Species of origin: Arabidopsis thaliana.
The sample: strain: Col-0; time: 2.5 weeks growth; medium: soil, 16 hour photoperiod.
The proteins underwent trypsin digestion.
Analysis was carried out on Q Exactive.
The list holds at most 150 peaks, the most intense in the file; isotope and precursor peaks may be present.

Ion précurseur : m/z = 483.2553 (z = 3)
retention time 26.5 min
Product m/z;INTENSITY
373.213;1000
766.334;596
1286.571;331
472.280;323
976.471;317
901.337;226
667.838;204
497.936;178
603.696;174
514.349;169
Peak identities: 373.213 = y3 +PEK | 472.280 = y4 +V | 667.838 = y12²⁺ | 766.334 = b7 | 976.471 = b9 +PL
Best match: LVDHEDGPLVPEK (prob. 90%)
Modifications: none
Calculated mass: 1446.7355 Da
Mass error: +5.9 ppm
Protein's organism: Arabidopsis thaliana
Precursor neutral mass: 1446.744 Da